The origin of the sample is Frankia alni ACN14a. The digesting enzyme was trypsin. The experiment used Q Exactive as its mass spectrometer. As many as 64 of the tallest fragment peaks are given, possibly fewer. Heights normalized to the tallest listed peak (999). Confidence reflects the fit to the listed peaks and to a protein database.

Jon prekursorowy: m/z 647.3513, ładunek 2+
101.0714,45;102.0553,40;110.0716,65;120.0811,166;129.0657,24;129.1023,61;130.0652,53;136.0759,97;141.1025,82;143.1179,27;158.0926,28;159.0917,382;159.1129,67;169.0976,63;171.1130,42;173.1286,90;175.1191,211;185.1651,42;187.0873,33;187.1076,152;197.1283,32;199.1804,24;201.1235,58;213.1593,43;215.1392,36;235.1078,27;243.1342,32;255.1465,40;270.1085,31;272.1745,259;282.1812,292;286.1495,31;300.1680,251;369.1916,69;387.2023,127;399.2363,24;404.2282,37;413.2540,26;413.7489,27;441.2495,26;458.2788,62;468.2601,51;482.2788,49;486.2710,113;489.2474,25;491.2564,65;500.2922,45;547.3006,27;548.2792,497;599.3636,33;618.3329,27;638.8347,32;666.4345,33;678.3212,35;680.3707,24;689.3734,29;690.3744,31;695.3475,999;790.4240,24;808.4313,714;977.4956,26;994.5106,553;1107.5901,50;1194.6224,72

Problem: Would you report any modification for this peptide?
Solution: None.

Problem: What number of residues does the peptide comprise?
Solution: Residues: 11.

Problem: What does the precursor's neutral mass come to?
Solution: 1292.688 Da, calculated as (m/z − 1.00728) × 2.

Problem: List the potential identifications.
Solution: VSIWLFGSTQR
Estimated probability: 0.99

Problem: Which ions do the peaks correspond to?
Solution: 695.35 (y6+), 808.43 (y7+), 994.51 (y8+), 548.28 (y5+), 159.09 (W immonium), 282.18 (b3-H2O+), 272.17 (int(IW-CO)), 300.17 (int(IW)), 175.12 (y1+), 120.08 (F immonium), 187.11 (b2+), 387.20 (y3-NH3+), 486.27 (b4+), 173.13 (int(SI-CO)), 1194.62 (y10+), 159.11 (a2+), 491.26 (y4+), 169.10 (b2-H2O+), 458.28 (a4+), 201.12 (int(SI)), 468.26 (b4-H2O+), 1107.59 (y9+), 101.07 (Q immonium), 404.23 (y3+), 678.32 (y6-NH3+), 638.83 (p-NH3++), 286.15 (y2-NH3+), 158.09 (y1-NH3+), 413.25 (int(IWL)), 489.25 (y8-NH3++), 790.42 (y7-H2O+)

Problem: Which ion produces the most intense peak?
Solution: The peak at m/z 695.3475 is y6+: the last 6 residues (FGSTQR), charge 1+.